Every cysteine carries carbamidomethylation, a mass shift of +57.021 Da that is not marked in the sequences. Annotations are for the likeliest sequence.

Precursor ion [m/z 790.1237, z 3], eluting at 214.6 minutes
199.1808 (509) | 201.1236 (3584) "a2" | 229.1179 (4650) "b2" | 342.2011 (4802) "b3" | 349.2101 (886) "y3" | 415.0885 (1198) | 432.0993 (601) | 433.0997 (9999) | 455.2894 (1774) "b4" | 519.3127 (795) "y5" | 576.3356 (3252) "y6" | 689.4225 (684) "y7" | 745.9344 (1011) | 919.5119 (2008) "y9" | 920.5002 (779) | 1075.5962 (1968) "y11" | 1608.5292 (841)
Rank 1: DILLLDVTPLSLGVETLGGITTK
Reliability: 90%
Modifications: none
Elemental formula: C107H186N24O35
Calculated monoisotopic mass: 2367.3512 Da
Precursor error: -0.8 ppm
Matched intensity: 62%
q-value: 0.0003
Residues whose order the peaks leave open: D1-I2, L5-L12, G13-V14, E15-T16, G19-I20, T21-K23

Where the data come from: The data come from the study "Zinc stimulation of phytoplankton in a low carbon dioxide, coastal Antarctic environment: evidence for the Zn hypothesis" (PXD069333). Shipboard incubation experiments with natural coastal Antarctic phytoplankton communities tested whether zinc, iron and vitamin B12 limit growth. Seawater was amended with iron, zinc, B12, combinations, or the iron chelator desferrioxamine B, and the biomass was analysed by metaproteomics to detect zinc and iron stress proteins. Sample details: organism: marine phytoplankton community (marine metagenome); material: seawater particulate biomass on GFF filter; setting: coastal Antarctic surface ocean, shipboard incubation. Cleaved with trypsin. What were the spectra measured on? Orbitrap Fusion.